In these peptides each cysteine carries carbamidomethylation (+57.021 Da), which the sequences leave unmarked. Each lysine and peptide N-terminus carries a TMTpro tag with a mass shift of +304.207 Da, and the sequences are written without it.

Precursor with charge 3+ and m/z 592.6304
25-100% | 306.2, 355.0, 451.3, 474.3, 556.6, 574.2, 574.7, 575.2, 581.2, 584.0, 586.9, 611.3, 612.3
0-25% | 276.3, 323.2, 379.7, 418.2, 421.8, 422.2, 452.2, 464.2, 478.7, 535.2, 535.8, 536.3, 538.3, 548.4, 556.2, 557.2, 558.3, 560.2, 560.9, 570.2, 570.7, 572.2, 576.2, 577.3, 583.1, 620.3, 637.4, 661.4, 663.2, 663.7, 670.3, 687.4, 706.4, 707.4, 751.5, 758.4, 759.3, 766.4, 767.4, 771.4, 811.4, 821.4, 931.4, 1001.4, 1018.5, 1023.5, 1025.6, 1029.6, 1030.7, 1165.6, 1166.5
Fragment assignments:
451.3	y1 +K
611.3	y2 +C
306.2	y2(2+)
758.4	y3 +F
670.3	b3 +M(ox)AF
771.4	b4 +T
931.4	b5 +C
1018.5	b6 +S
1165.6	b7 +F
574.2	b7-H2O(2+)
663.2	y8(2+) or b8(2+)
586.9	prec-H2O(3+)
612.3	y2 13C
Sequences that fit:
#1 M(ox)AFTCSFCK (confidence 99%)
Monoisotopic mass: 1774.8702 Da
Backbone bonds with an ion: 6 of 8
Neutral mass: 1774.869 Da

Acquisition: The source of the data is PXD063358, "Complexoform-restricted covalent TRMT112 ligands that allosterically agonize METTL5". The origin of the sample is Homo sapiens. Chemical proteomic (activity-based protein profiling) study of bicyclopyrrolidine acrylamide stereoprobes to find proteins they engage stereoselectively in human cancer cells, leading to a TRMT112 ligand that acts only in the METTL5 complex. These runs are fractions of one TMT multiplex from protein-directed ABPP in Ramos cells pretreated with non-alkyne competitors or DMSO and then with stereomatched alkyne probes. Sample conditions: strain: Ramos; material: cells; extract: streptavidin enrichment of probe-labelled proteins (protein-directed ABPP); method: TMT multiplex, MS3, Orbitrap; multiplexed conditions: DMSO or competitors FWG-1A, FWG-1B, FWG-2A, FWG-2B (50 µM, 3 h) followed by alkyne probes FWG-3A, FWG-3B, FWG-4A, FWG-4B (10 µM, 1 h); fraction: 01. The peptides come from proteins digested with trypsin. Precursor fragmentation: CID. The fragment scans are low resolution (about ±0.5 m/z).